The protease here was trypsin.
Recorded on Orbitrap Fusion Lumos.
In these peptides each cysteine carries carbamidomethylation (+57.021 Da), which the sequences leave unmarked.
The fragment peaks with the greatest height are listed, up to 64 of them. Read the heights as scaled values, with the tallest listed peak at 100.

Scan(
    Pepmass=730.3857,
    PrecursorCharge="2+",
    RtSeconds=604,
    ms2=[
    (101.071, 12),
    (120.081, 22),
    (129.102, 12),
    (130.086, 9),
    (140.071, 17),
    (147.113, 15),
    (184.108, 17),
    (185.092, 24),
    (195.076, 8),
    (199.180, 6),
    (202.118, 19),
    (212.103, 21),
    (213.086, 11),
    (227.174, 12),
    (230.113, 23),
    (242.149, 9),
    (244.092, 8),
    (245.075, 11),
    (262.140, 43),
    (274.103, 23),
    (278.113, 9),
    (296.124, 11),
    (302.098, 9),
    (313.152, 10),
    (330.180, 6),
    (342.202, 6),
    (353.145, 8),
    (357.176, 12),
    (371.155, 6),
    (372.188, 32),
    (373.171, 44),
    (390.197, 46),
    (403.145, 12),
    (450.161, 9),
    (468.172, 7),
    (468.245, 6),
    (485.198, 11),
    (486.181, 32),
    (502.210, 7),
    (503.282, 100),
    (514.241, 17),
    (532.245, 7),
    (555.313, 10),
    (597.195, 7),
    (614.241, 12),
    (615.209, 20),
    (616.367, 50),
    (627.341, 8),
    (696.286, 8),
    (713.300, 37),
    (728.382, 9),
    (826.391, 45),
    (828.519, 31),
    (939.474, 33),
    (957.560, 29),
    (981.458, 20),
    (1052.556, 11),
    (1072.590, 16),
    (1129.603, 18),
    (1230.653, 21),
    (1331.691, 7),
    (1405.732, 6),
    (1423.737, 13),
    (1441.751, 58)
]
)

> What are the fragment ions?
101.071 (a1); 129.102 (y1-H2O); 130.086 (y1-NH3); 147.113 (y1); 199.180 (int. LI-CO); 202.118 (a2); 212.103 (b2-H2O); 213.086 (b2-NH3); 227.174 (int. LI); 230.113 (b2); 242.149 (int. IQ); 244.092 (int. QD); 245.075 (int. DE); 262.140 (y2); 274.103 (int. TGD); 302.098 (int. GDE); 313.152 (b3-H2O); 342.202 (int. EVL); 357.176 (int. IQD); 371.155 (b4-NH3); 372.188 (y3-H2O); 373.171 (y3-NH3); 390.197 (y3); 403.145 (int. TGDE); 485.198 (b5-H2O); 486.181 (b5-NH3); 503.282 (y4); 614.241 (b6-H2O); 616.367 (y5); 713.300 (b7-H2O); 826.391 (b8-H2O); 828.519 (y7); 939.474 (b9-H2O); 957.560 (y8); 1052.556 (b10-H2O); 1072.590 (y9); 1129.603 (y10); 1230.653 (y11); 1331.691 (y12)

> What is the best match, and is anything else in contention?
  QTTGDEVLIIQDK	99%

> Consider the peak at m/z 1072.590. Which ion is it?
m/z 1072.590 = y9; the last 9 residues (DEVLIIQDK), charge 1+.

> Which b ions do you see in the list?
b2.

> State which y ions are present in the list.
y1, y2, y3, y4, y5, y7, y8, y9, y10, y11 and y12.

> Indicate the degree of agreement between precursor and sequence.
The computed m/z is 730.3856; the error is therefore +0.2 ppm.